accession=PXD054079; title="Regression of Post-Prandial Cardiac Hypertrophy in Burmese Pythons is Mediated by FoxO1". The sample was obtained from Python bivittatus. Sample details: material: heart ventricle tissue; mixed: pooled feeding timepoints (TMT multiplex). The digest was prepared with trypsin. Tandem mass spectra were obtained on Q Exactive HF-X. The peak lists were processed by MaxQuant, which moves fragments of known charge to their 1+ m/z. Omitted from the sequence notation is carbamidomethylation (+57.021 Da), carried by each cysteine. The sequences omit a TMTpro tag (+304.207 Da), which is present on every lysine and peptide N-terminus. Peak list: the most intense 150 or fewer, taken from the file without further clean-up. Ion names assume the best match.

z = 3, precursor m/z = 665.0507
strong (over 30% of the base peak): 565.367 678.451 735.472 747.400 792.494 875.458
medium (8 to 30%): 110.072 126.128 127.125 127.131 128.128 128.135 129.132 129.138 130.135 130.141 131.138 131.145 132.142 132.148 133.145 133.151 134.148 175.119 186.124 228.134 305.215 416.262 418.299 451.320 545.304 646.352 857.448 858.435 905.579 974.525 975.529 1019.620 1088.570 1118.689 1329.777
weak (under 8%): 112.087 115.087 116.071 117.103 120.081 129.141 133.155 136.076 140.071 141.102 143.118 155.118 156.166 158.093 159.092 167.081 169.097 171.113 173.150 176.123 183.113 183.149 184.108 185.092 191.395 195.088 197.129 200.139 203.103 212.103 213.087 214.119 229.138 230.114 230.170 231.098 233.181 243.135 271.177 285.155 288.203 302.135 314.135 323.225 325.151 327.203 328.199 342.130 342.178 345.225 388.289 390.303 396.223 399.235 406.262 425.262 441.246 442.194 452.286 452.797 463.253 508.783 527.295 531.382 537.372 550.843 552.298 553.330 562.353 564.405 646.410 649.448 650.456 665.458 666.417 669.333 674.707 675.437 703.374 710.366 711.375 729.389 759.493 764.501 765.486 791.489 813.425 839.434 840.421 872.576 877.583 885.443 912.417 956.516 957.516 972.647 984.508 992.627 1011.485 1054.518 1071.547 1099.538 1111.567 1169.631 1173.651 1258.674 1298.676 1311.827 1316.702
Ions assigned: y1 (175.12); y2 (288.20); y3 (345.23); y4 (416.26); y5 (545.30); y6 (646.35); y7 (747.40); y8 (875.46); y9 (974.53); y10 (1088.57); y12 (1258.67); b1 (418.30); b2 (565.37); b3 (678.45); b4 (735.47); b5 (792.49); b6 (905.58); b7 (1019.62); b8 (1118.69); y1-NH3 (158.09); y2-NH3 (271.18); y3-NH3 (328.20); y4-NH3 (399.24); y5-H2O (527.30); y7-H2O (729.39); y8-H2O (857.45); y8-NH3 (858.44); y9-H2O (956.52); y10-NH3 (1071.55); y13-NH3 (1298.68); b10-H2O (1329.78); a1 (390.30); a2 (537.37); a3 (650.46); a5 (764.50); a6 (877.58); internal IG-CO (143.12); internal IG (171.11); internal TT-H2O (185.09); internal NV-CO (186.12); internal LN-CO (200.14); internal TT (203.10); internal QT-H2O (212.10); internal TE-H2O (213.09); internal NV (214.12); internal LN (228.13); internal QT (230.11); internal TE (231.10); internal GLN (285.16); internal TEA (302.14); internal LNV (327.20); internal NVQ (342.18); imm(R-NH3) (112.09); imm(F) (120.08); whole tag (305.22); reporter (126.13); reporter (127.13); reporter (127.13); reporter (128.13); reporter (128.14); reporter (129.13); reporter (129.14); reporter (129.14); reporter (130.14); reporter (130.14); reporter (131.14); reporter (131.15); reporter (132.14); reporter (132.15); reporter (133.15); reporter (133.15); reporter (133.16); reporter (134.15); y1 isotope (176.12); internal LN isotope (229.14); y9 isotope (975.53)
Possible identities:
- LFIGGLNVQTTEAGLR | confident, 99%
Mass error: -1.3 ppm; Matched intensity: 85%; Protein: Heterogeneous nuclear ribonucleoprotein A0 (HNRNPA0, A0A9F2Q490); Location: 9-24; Taxon: Python bivittatus; Observed mass: 1992.130 Da